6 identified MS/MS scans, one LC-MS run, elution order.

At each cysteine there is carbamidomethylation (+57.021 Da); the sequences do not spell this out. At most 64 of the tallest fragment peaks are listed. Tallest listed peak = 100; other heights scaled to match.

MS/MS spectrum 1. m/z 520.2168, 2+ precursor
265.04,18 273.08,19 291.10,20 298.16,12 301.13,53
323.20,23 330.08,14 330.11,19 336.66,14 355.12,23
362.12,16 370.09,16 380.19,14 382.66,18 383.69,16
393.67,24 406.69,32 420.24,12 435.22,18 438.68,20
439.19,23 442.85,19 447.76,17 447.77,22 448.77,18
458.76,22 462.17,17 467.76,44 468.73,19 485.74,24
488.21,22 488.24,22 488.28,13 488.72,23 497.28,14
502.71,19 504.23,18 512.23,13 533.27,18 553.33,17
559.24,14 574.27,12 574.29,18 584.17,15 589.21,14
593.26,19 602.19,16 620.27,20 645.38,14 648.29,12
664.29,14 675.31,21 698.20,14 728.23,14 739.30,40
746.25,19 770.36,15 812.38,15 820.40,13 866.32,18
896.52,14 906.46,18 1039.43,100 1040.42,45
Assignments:
precursor+	1039.43
b2+	301.13
y7+	739.30
y8-CH4SO++	406.69
precursor-CH4SO++ isotope	488.72
precursor-CH4SO++	488.21
y8++	438.68
b5-CH4SO+	512.23
Match: YHM(+15.99)GASSDR - 90%
From protein: 2-oxoglutarate dehydrogenase E1 component (sucA, A0A0H3C4B5)
Residues: 333-341

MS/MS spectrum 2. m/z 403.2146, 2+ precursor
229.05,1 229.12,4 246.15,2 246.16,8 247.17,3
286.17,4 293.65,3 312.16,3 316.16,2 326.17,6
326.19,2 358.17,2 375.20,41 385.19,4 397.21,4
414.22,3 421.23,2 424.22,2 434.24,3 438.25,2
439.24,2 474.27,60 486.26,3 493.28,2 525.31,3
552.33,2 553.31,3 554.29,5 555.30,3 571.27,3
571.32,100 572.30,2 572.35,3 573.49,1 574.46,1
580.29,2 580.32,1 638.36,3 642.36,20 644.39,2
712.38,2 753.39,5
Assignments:
y5+	571.32
y4+	474.27
y3+	375.20
y6+	642.36
y2+	246.16
PVE internal	326.17
y5-NH3+	554.29
y5++	286.17
APVE internal	397.21
y5-H2O+	553.31
y3-NH3+	358.17
Match: YAPVEAR - 99%
From protein: DNA polymerase III subunit gamma/tau (dnaX, A0A0H3C6E2)
Residues: 170-176

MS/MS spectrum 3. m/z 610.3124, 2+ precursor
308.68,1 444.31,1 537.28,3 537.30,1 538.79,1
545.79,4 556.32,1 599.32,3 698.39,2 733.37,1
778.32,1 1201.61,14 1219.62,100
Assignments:
precursor+	1219.62
y9++	545.79
y5-NH3+	599.32
y9-NH3++	537.28
y6-NH3+	698.39
y5++	308.68
y3+	444.31
Match: ENFNVGDRIR - 90%
From protein: Transcription termination/antitermination protein NusA (nusA, A0A0H3C3M7)
Residues: 180-189

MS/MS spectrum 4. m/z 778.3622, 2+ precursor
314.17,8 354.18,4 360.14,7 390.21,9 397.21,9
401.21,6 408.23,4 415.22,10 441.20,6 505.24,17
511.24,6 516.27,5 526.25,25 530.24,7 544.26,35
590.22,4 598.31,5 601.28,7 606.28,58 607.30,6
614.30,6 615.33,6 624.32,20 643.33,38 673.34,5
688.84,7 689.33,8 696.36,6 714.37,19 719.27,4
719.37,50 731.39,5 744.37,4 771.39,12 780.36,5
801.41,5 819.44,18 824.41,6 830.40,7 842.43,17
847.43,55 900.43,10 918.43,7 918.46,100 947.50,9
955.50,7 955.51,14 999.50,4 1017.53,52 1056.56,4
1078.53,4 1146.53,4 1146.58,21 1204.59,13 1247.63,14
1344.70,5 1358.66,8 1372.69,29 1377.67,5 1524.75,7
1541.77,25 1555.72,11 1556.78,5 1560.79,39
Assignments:
y8+	819.44
precursor+	1555.72
y9+	947.50
y4-H2O+	390.21
y8-H2O++	401.21
b6-H2O+	719.27
y4+	408.23
y10+	1078.53
Match: FSQDMQPTNVFGGK - 90%
From protein: TonB-dependent receptor (CCNA_00210, A0A0H3C4Q2)
Residues: 425-438

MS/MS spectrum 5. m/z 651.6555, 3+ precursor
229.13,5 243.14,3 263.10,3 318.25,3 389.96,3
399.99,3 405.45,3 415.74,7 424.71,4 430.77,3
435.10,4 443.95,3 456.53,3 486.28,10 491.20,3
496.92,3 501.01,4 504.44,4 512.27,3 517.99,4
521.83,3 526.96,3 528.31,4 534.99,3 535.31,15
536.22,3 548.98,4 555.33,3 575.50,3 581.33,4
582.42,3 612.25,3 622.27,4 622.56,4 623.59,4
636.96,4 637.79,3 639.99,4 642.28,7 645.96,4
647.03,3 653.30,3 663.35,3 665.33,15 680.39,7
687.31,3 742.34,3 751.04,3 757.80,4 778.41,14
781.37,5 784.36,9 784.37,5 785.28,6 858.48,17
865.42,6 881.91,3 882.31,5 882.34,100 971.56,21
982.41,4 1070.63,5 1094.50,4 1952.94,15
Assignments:
y6+	665.33
y7+	778.41
b8+	865.42
b6+	663.35
Match: VHAQNISDFYICSLSAK - 90%
From protein: Glutamate synthase [NADPH] large chain (gltB, A0A0H3CDU5)
Residues: 188-204

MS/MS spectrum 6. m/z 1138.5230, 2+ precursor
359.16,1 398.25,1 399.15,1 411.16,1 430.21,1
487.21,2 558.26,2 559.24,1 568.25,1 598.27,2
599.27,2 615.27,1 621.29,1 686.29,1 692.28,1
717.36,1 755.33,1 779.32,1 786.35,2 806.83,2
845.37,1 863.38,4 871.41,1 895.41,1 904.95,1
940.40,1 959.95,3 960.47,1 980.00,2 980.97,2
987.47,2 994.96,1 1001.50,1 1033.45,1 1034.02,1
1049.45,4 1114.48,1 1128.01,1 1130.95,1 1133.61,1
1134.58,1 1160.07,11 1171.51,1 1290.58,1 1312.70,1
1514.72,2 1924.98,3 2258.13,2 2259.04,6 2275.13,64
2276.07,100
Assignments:
b9+	863.38
b11+	1049.45
b6+	558.26
b5+	487.21
y7+	786.35
y14+	1514.72
y5+	598.27
b4+	359.16
y17++	895.41
b7+	615.27
b9-H2O+	845.37
y19++	994.96
b13+	1290.58
Match: ESAAQAGFTGEIQSLTSGCAYK - 90%
From protein: Tat pathway signal sequence domain protein (CCNA_03909, A0A0H3ID02)
Residues: 86-107

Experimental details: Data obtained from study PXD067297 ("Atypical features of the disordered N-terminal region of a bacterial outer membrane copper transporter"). The sample was taken from Caulobacter vibrioides NA1000. Conditions of this sample: strain: NA1000; medium: PYE. Peptides were produced with trypsin as the protease. Spectrometer: timsTOF Pro.